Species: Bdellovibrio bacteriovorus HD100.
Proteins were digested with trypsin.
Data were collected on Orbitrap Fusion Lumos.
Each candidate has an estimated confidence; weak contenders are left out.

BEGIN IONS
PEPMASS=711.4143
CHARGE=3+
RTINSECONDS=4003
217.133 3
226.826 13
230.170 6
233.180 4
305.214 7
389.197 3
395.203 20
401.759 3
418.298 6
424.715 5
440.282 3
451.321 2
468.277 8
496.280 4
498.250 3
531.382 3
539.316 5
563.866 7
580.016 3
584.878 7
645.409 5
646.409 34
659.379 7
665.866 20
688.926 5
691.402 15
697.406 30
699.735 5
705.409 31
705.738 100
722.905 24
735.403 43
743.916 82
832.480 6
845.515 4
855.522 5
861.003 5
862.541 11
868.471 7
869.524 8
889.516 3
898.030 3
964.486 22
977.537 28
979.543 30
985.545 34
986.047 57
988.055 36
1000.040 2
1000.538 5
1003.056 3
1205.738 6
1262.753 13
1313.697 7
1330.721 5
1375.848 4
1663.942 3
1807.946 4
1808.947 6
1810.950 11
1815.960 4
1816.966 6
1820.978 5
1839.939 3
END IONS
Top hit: (tmtpro)-LIDRPIRPVFPEGYR, probability 0.99
Modified residues: a TMTpro tag on the N-terminus
Formula: C93[13C]7H159N25[15N]2O24
Mass error: -0.8 ppm
Bond coverage: 7 of 14
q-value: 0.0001
Source protein: Polyribonucleotide nucleotidyltransferase (pnp, Q6MMS2)
Location: 91-105
Protein's organism: Bdellovibrio bacteriovorus
Measured neutral mass: 2131.221 Da
What each peak is:
mz,ion
705.738,prec-NH3+++
743.916,y12++
735.403,y12-NH3++
646.409,b3
705.409,prec-H2O+++
964.486,y8
395.203,y3
665.866,y11++
869.524,b12++
1313.697,y11-NH3
305.214,cleaved tag
584.878,b7++
418.298,b1
1330.721,y11
861.003,b12-NH3++
496.280,y12+++
898.030,b13++
531.382,b2
889.516,b13-NH3++
401.759,b4++